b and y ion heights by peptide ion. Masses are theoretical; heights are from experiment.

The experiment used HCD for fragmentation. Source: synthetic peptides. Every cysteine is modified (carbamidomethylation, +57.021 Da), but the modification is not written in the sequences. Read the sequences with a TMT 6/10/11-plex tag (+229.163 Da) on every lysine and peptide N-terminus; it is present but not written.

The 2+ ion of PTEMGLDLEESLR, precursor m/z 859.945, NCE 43
175.12 999 y1
288.20 180 y2
375.24 290 y3
428.27 180 b2
504.28 220 y4
557.31 470 b3
688.35 160 b4
745.38 420 b5
746.40 509 y6
858.46 70 b6
973.49 579 b7
1031.54 40 y9
1086.57 40 b8
1162.58 90 y10
1215.61 30 b9

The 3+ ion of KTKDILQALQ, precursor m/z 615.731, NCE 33
147.08 764 y1
260.16 294 y2
331.20 39 y3
459.26 20 y4
523.37 20 b3^2+
580.88 392 b4^2+
637.43 176 b5^2+
693.97 255 b6^2+
758.00 706 b7^2+
793.52 999 b8^2+
850.06 372 b9^2+

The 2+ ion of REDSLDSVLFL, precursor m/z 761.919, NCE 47
132.10 30 y1
279.17 110 y2
386.27 70 b1
415.73 70 b5^2+
473.25 999 b6^2+
515.31 30 b2
516.76 250 b7^2+
566.30 20 b8^2+
630.34 170 b3
717.37 30 b4
830.46 40 b5
945.48 310 b6
1032.52 100 b7
1131.58 20 b8